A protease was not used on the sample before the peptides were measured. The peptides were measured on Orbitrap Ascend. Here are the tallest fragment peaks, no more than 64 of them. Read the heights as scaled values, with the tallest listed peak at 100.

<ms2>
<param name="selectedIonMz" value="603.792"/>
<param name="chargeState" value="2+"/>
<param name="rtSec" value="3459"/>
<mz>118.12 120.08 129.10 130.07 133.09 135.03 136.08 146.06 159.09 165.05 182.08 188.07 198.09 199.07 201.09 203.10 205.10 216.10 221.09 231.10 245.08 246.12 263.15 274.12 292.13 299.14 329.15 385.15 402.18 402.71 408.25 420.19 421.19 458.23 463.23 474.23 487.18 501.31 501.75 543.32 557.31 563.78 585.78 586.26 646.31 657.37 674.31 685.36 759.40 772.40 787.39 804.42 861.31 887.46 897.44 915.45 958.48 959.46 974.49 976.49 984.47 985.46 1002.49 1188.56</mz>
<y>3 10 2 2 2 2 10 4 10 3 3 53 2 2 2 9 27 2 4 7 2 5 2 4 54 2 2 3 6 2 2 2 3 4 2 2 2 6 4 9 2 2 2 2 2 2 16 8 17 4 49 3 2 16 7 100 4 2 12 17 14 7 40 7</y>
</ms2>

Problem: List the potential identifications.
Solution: TESREALQSW
Posterior probability: 99%

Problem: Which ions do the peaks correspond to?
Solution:
159.09 imm(W)
198.09 internal QS-H2O
201.09 internal EA
203.10 a2+
205.10 y1+
216.10 internal QS
231.10 b2+
274.12 y2-H2O+
292.13 y2+
329.15 b6-NH3++
402.18 y3-H2O+
420.19 y3+
458.23 b8++
474.23 b4+
501.75 b9++
646.31 a6+
674.31 b6+
759.40 a7+
787.39 b7+
887.46 a8+
897.44 b8-H2O+
915.45 b8+
958.48 y8-H2O+
959.46 y8-NH3+
974.49 a9+
976.49 y8+
984.47 b9-H2O+
985.46 b9-NH3+
1002.49 b9+

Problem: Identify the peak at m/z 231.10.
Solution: m/z: 231.10 | Ion: b2+ | Description: the first 2 residues (TE), charge 1+

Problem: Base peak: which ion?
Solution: What appears at m/z 915.45 is b8+, namely the first 8 residues (TESREALQ), charge 1+.

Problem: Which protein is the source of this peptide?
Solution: Rhotekin (RTKN, Q9BST9), residues 398 to 407.